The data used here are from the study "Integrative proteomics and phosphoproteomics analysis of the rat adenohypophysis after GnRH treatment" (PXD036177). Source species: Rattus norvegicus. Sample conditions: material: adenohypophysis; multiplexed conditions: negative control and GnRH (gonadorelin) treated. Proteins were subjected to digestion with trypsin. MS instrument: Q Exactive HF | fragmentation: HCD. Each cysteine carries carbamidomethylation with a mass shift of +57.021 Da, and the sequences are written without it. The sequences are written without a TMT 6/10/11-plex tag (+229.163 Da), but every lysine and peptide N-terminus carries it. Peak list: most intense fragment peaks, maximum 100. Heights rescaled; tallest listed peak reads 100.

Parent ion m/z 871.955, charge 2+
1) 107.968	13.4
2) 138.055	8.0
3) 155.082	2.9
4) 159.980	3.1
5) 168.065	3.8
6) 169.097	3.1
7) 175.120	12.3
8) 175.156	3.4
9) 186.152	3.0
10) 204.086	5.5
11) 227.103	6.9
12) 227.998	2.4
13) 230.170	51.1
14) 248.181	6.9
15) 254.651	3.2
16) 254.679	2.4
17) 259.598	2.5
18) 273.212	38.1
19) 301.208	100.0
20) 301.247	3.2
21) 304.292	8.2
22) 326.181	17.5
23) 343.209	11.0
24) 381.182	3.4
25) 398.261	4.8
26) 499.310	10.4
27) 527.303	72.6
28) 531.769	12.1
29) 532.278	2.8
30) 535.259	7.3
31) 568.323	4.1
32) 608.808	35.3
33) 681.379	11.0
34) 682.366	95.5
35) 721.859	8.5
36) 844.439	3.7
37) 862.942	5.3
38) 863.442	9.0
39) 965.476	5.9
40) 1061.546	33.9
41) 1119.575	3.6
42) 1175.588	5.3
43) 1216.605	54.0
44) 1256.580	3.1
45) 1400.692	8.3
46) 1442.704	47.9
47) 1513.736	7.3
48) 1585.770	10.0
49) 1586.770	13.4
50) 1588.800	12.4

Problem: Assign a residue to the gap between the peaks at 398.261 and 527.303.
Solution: The two peaks differ by 129.042; this matches glutamate (E), residue mass 129.043.

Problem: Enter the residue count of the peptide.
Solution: Residue count: 17.

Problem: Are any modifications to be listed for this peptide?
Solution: None.

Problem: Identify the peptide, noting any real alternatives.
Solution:
1) APEPGPPADGGPGAPAR (near certain, 99%)

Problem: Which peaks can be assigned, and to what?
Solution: 301.208 [b1]; 682.366 [y8]; 527.303 [b3]; 1216.605 [y14]; 230.170 [tag ion]; 1442.704 [y16]; 273.212 [a1]; 608.808 [y14²⁺]; 1061.546 [b9]; 326.181 [y3-NH3]; 175.120 [y1]; 531.769 [y12²⁺]; 343.209 [y3]; 681.379 [b5]; 499.310 [a3]; 863.442 [precursor-NH3²⁺]; 721.859 [y16²⁺]; 1400.692 [b14]; 227.103 [internal PE]; 965.476 [y11]; 1175.588 [b11]; 862.942 [precursor-H2O²⁺]; 398.261 [b2]; 568.323 [y6]; 169.097 [internal PA]; 155.082 [internal PG]

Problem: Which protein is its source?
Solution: Sorting nexin (Snx18, D3ZZ38), residues 61 to 77.

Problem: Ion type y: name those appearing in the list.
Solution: y1, y3, y6, y8, y11, y12, y14 and y16.